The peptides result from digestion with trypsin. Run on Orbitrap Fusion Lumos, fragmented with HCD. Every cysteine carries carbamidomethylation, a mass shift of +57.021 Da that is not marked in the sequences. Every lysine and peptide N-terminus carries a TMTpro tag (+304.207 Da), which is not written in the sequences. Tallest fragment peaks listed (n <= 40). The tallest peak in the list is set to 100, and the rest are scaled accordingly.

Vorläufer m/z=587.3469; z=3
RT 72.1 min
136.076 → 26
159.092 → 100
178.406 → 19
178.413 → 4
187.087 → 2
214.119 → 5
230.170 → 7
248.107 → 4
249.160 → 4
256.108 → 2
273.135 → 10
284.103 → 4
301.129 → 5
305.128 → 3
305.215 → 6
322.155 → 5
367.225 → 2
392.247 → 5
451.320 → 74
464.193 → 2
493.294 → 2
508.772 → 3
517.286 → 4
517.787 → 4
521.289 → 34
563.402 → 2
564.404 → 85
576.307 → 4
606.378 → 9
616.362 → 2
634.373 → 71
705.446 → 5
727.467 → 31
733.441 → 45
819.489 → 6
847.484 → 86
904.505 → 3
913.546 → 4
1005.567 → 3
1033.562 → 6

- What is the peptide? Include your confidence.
  * SELVNWYLK (secure, 99%)

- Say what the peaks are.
  Imm-Y (136.076) | Imm-W (159.092) | VN internal (214.119) | NW-CO internal (273.135) | NW internal (301.129) | intact tag (305.215) | b1 (392.247) | y1 (451.320) | NWY internal (464.193) | a2 (493.294) | b2 (521.289) | y2 (564.404) | a3 (606.378) | b3-H2O (616.362) | b3 (634.373) | a4 (705.446) | y3 (727.467) | b4 (733.441) | a5 (819.489) | b5 (847.484) | y4 (913.546) | a6 (1005.567) | b6 (1033.562)

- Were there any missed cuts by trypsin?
  There are none.

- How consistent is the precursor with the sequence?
  The error is +1.3 ppm, given a calculated m/z of 587.3461.